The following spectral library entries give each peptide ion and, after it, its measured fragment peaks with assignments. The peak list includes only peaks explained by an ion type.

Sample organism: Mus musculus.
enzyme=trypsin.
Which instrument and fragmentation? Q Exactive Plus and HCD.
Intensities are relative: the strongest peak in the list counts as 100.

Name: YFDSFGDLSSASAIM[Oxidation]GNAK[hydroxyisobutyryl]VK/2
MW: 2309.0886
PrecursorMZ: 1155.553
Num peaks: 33
120.081 55 F immonium
136.076 100 Y immonium
203.067 12 internal DS
207.114 12 internal SF-CO
235.109 18 internal SF
246.182 15 y2
263.103 13 internal FD
283.145 82 a2
311.140 39 b2
320.125 29 internal FGD
332.125 36 internal FDS-H2O
350.135 21 internal FDS
390.143 15 internal M[Oxidation]GNA
407.156 20 internal DSFG
426.166 33 b3
460.315 29 y3
495.189 10 b4-H2O
513.202 11 b4
531.351 19 y4
702.416 43 y6
785.453 34 y7-CH4SO
849.455 34 y7
898.534 16 y8-CH4SO
962.536 12 y8
969.573 14 y9-CH4SO
1033.564 11 y9
1056.607 23 y10-CH4SO
1120.609 20 y10
1127.639 14 y11-CH4SO
1214.672 22 y12-CH4SO
1278.680 13 y12
1301.715 24 y13-CH4SO
1365.723 15 y13
Confidence in the match: highly likely